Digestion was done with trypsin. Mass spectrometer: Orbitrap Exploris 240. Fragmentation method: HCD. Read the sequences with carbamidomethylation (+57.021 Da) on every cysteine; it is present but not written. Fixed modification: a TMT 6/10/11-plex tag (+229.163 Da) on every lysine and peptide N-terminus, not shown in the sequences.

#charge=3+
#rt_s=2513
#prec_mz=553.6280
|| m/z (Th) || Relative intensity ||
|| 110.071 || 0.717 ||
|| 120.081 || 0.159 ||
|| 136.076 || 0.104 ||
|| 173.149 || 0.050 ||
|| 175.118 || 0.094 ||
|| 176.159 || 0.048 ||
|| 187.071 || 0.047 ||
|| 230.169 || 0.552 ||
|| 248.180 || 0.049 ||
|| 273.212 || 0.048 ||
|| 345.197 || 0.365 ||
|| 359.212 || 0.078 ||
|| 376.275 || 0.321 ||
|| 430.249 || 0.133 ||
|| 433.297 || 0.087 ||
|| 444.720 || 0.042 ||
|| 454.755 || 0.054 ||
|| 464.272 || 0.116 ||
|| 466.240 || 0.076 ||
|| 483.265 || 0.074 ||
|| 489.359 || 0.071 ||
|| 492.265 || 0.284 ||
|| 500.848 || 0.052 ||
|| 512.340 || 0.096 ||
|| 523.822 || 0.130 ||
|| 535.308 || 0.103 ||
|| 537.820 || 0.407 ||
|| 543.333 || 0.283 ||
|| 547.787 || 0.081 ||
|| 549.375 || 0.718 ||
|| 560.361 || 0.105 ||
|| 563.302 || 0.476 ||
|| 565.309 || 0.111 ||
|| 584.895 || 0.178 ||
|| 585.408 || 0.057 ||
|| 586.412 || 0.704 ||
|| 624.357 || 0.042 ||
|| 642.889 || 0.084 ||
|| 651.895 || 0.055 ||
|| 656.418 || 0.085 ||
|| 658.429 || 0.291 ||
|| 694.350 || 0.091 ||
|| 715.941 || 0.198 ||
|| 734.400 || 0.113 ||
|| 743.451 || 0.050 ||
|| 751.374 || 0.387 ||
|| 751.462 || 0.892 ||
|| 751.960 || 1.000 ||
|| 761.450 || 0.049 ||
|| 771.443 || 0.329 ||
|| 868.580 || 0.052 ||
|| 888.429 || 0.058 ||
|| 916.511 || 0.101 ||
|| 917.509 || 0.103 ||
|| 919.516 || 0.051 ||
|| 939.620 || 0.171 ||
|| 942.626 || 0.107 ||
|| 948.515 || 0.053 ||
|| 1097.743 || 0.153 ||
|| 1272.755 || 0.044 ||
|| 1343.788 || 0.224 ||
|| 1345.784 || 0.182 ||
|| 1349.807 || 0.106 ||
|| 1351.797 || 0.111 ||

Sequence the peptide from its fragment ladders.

The 3+ precursor ion, m/z 553.6280, has neutral mass 1657.862 Da.

The y ions, taken from the C-terminus, build up from water plus a proton (19.018):
y1 175.118: +156.100 = R
y(n) 466.240: +291.122 = possibly Q + Y (order not shown)
y(n) 565.309: +99.069 = V
y(n) 694.350: +129.041 = E
y(n) 751.374: +57.024 = G
y(n) 888.429: +137.055 = H
From: last y ion; to: whole peptide (MH+); difference: 770.44 = an unread stretch

b series | from N-terminus | start H+ (1.007):
b1 359.212: +358.205 = E with the terminal +229.16
b2 430.249: +71.037 = A
b3 543.333: +113.084 = L/I
b4 656.418: +113.085 = L/I
b5 771.443: +115.025 = D

The steps fix EALLDHGEV(291.122 Da)R, where a mass stands for residues that they leave open. Each L may be isoleucine.

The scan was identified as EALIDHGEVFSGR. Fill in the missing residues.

291.122 = FSG (calculated 291.122)
Calculated mass 1657.863 Da; observed 1657.862 Da.

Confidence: near certain
Peak annotations: 110.071 imm H; 120.081 imm F; 175.118 y1; 230.169 cleaved tag; 359.212 b1; 430.249 b2; 444.720 y8 2+; 454.755 b6 2+; 466.240 y4; 483.265 b7 2+; 543.333 b3; 547.787 b8 2+; 565.309 y5; 656.418 b4; 694.350 y6; 743.451 a5; 751.374 y7; 771.443 b5; 888.429 y8